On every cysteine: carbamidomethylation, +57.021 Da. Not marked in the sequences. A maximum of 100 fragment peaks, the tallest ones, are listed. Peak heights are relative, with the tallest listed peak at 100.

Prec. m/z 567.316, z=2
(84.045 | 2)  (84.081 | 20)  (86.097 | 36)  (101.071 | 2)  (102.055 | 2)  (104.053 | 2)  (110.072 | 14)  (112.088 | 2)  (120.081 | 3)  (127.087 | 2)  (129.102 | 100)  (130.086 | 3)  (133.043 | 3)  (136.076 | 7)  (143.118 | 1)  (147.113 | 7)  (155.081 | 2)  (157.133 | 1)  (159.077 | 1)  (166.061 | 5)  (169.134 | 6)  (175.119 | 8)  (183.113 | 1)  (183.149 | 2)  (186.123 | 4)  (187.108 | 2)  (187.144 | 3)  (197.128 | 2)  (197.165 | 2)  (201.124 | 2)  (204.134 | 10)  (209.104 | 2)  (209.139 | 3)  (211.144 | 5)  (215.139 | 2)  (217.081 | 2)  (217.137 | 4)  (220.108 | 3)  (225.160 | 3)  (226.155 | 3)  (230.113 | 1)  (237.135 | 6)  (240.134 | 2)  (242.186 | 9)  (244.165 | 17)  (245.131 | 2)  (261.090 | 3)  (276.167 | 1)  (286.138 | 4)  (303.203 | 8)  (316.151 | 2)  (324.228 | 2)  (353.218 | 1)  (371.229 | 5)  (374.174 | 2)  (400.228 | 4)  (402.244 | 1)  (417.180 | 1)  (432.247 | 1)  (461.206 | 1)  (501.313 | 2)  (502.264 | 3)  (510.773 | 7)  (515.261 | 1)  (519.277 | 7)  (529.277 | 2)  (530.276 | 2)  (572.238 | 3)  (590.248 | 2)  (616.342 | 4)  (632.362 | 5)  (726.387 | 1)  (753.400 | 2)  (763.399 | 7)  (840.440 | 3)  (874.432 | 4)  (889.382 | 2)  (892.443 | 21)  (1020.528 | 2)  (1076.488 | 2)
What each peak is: 84.045 = E-H2O immonium, 84.081 = K-NH3 immonium, 86.097 = L/I immonium, 102.055 = E immonium, 104.053 = M immonium, 129.102 = y(1)-H2O, 130.086 = y(1)-NH3, 147.113 = y(1), 186.123 = y(2)-H2O, 187.108 = y(2)-NH3, 204.134 = y(2), 225.160 = b(2)-NH3, 242.186 = b(2), 286.138 = internal EVG, 303.203 = y(3), 316.151 = internal SEV, 353.218 = b(3)-H2O, 371.229 = b(3), 374.174 = internal EMI, 432.247 = y(4), 461.206 = internal EMIS, 502.264 = b(4), 510.773 = y(9)^2, 519.277 = y(5), 632.362 = y(6), 763.399 = y(7), 874.432 = y(8)-H2O, 892.443 = y(8), 1020.528 = y(9)
Peptide matches:
  LKEMISEVGK, 99%
Elemental formula: C49H88N12O16S | Calculated mass: 1132.6162 Da | Backbone bonds with an ion: 9 of 9 | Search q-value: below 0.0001 | Protein's organism: Myxococcus xanthus
Further peaks fit a co-eluting peptide: VHACGVCYHDVINR, 3+, precursor 567.26. Ions: 175.119 = y(1), 237.135 = b(2), 402.244 = y(3), 501.313 = y(4), 616.342 = y(5), 753.400 = y(6), 1076.488 = y(8)

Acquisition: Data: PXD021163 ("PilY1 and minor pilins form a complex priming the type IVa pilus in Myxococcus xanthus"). Taxonomy: Myxococcus xanthus DK 1622. Sample details: strain: DK1622 derivative. Proteins were subjected to digestion with trypsin. Acquired on Q Exactive.